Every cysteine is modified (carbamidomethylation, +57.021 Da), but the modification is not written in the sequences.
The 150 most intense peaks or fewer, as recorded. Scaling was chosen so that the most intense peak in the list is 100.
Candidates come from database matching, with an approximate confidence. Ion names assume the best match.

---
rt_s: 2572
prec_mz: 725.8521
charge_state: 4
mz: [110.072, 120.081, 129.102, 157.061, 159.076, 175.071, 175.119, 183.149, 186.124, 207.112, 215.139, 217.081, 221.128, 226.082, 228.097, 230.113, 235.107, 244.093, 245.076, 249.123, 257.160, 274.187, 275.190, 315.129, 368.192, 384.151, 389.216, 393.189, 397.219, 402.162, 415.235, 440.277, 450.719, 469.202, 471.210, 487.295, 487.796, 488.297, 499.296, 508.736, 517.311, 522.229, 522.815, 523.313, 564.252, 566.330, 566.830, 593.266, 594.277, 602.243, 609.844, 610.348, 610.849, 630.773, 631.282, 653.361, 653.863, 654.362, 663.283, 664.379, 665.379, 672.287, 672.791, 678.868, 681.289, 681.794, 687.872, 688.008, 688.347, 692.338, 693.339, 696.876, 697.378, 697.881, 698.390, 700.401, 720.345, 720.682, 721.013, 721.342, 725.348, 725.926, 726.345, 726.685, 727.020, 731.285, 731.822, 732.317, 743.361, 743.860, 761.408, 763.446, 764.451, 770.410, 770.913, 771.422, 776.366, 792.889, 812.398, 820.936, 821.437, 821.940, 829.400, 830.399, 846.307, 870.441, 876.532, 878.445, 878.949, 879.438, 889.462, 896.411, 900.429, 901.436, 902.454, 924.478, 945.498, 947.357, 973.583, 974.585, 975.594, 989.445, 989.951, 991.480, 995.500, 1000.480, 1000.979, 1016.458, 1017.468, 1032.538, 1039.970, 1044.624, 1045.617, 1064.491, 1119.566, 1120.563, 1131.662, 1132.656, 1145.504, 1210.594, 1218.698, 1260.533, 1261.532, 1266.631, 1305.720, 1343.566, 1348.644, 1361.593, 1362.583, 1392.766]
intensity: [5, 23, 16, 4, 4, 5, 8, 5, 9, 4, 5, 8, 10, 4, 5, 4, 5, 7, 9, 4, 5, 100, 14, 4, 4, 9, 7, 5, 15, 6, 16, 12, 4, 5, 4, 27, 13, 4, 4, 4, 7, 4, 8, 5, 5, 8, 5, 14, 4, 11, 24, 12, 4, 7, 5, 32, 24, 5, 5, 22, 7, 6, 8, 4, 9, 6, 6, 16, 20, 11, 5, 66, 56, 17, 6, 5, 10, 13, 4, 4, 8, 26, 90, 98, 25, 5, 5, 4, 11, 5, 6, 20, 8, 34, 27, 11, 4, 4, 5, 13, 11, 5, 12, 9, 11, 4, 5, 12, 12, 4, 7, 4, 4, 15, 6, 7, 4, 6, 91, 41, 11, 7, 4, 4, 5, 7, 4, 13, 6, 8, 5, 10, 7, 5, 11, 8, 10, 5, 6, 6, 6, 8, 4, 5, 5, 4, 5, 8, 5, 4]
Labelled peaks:
y(1): 175.12
y(2): 274.19
y(3): 389.22
y(4): 517.31
y(5): 664.38
y(6): 763.45
y(7): 876.53
y(8): 973.58
y(8)(2+): 487.30
y(9): 1044.62
y(9)(2+): 522.82
y(10): 1131.66
y(10)(2+): 566.33
y(11): 1218.70
y(11)(2+): 609.84
y(12): 1305.72
y(12)(2+): 653.36
y(13): 1392.77
y(13)(2+): 696.88
y(14)(2+): 770.41
y(15)(2+): 820.94
y(16)(2+): 878.45
y(18)(2+): 1000.48
y(24)(3+): 829.40
b(2): 186.12
b(3): 257.16
b(5): 415.24
b(9): 743.36
b(11): 901.44
b(12): 1016.46
b(12)(2+): 508.74
b(13): 1145.50
b(14): 1260.53
b(14)(2+): 630.77
b(15): 1361.59
b(15)(2+): 681.29
y(4)-18: 499.30
y(13)-18(2+): 687.87
y(14)-18(2+): 761.41
y(18)-18(2+): 991.48
b(3)-18(2+): 120.08
b(5)-18: 397.22
b(10)-18: 812.40
b(13)-18(2+): 564.25
b(15)-18: 1343.57
b(15)-18(2+): 672.29
b(15)-17(2+): 672.79
internal SS-18: 157.06
internal GT: 159.08
internal SS: 175.07
internal FS-28: 207.11
internal DT: 217.08
internal TF-28: 221.13
internal AGT: 230.11
internal FS: 235.11
internal DE: 245.08
internal TF: 249.12
internal PIVFKD: 700.40
y(2)+i: 275.19
y(8)(2+)+i: 487.80
y(8)(2+)+2i: 488.30
y(9)(2+)+i: 523.31
y(10)(2+)+i: 566.83
y(11)(2+)+i: 610.35
y(11)(2+)+2i: 610.85
y(12)(2+)+i: 653.86
y(12)(2+)+2i: 654.36
y(5)+i: 665.38
b(15)(2+)+i: 681.79
y(13)(2+)+i: 697.38
y(13)(2+)+2i: 697.88
y(6)+i: 764.45
y(14)(2+)+i: 770.91
y(14)(2+)+2i: 771.42
y(15)(2+)+i: 821.44
y(15)(2+)+2i: 821.94
y(16)(2+)+i: 878.95
y(8)+i: 974.59
y(8)+2i: 975.59
y(18)(2+)+i: 1000.98
b(12)+i: 1017.47
y(10)+i: 1132.66
b(14)+i: 1261.53
Ranking:
* GKAGTPSGSSADEDTFSSSSAPIVFKDVR | 99%
Chemical formula: C123H194N34O47 | Bond coverage: 22 of 28 | Source protein: Suppressor of cytokine signaling 6 (SOCS6, O14544) | Residues whose order the peaks leave open: G1-K2, G4-T5, P6-S9, S10-A11

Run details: The sample analysed here came from Homo sapiens. Digestion of the proteins employed trypsin. Fragmentation method: HCD.